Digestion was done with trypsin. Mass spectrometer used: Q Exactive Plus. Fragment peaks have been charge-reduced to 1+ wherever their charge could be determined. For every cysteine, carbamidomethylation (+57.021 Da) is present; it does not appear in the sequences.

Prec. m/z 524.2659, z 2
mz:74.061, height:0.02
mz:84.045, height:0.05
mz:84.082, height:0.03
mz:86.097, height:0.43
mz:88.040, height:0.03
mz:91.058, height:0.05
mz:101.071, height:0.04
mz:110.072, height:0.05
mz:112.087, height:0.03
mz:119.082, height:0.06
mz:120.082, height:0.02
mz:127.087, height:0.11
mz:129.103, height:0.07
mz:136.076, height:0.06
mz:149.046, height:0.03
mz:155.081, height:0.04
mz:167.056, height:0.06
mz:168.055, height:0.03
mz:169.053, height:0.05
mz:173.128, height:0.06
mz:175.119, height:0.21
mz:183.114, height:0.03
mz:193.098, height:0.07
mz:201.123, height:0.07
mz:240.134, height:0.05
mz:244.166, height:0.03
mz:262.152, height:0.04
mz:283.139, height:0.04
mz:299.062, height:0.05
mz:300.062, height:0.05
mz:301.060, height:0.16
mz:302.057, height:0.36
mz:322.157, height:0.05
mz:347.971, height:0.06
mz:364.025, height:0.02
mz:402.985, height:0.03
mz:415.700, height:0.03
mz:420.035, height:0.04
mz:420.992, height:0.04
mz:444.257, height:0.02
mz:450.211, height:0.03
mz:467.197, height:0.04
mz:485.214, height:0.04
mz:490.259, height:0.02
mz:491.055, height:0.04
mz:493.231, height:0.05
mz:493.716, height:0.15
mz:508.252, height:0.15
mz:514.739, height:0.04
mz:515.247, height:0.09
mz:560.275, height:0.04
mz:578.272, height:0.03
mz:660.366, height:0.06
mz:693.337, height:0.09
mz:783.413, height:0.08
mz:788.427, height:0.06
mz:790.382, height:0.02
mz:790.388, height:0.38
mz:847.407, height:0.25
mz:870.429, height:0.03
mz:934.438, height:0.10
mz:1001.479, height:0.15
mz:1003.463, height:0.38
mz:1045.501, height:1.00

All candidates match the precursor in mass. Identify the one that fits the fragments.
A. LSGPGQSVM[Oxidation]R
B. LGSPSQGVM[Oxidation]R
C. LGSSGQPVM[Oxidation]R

LSGPGQSVM[Oxidation]R, option A.

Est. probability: 0.99
Labelled peaks: 175.119 = y1+, 322.157 = y2+, 508.252 = y4+, 693.337 = y6+, 790.388 = y7+, 847.407 = y8+, 934.438 = y9+, 201.123 = b2+, 444.257 = y4-CH4SO+, 783.413 = y8-CH4SO+, 183.114 = b2-H2O+, 240.134 = b3-H2O+, 173.128 = a2+, 283.139 = int. PGQ, 84.045 = Imm-Q-NH3, 86.097 = Imm-L/I, 101.071 = Imm-Q, 112.087 = Imm-R-NH3